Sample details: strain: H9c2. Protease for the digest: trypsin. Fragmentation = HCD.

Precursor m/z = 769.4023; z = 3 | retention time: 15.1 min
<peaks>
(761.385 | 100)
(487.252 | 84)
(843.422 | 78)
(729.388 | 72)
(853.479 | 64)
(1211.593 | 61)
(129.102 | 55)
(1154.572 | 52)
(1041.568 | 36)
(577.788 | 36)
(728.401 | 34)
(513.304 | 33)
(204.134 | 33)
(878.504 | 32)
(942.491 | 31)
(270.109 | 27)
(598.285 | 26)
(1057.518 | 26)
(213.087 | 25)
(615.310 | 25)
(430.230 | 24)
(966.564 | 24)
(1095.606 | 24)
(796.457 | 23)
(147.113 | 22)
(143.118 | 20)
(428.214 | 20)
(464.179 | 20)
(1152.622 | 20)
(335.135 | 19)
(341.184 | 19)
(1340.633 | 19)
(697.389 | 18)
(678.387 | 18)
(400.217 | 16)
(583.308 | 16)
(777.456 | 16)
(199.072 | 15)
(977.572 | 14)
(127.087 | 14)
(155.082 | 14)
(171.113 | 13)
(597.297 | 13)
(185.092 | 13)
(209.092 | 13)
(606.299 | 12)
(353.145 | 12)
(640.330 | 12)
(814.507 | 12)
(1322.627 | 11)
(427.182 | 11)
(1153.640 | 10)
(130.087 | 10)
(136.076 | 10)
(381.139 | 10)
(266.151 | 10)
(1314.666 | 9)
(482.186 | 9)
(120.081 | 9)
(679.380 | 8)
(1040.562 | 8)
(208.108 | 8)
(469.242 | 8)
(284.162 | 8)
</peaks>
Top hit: IKGDVPSVGLEGPDVDLQGPEGK
Estimated probability: 0.99
Modifications: none
Molecular formula: C100H164N26O36
Calculated monoisotopic mass: 2305.1802 Da
Precursor mass error: +2.1 ppm
Share of listed intensity explained: 69%
Bonds covered: 16 of 22
Termini: one end was not made by the enzyme
Order taken from the database: I1-V5, P6-S7, P20-E21
Labelled peaks: {"147.113": "y1", "204.134": "y2", "430.230": "y4", "487.252": "y5", "615.310": "y6", "728.401": "y7", "843.422": "y8", "942.491": "y9", "1057.518": "y10", "1154.572": "y11", "577.788": "y11 2+", "1211.593": "y12", "606.299": "y12 2+", "1340.633": "y13", "513.304": "b5", "697.389": "b7", "796.457": "b8", "853.479": "b9", "966.564": "b10", "1095.606": "b11", "1152.622": "b12", "129.102": "y1-H2O", "130.087": "y1-NH3", "469.242": "y5-H2O", "597.297": "y6-H2O", "598.285": "y6-NH3", "1322.627": "y13-H2O", "679.380": "b7-H2O", "127.087": "internal GP-CO", "143.118": "internal GL-CO", "155.082": "internal GP", "171.113": "internal GL", "185.092": "internal PS", "213.087": "internal PD", "266.151": "internal VPS-H2O", "270.109": "internal GPD", "284.162": "internal VPS", "341.184": "internal PSVG", "400.217": "internal KGDV", "427.182": "internal PDVD", "583.308": "internal PSVGLE"}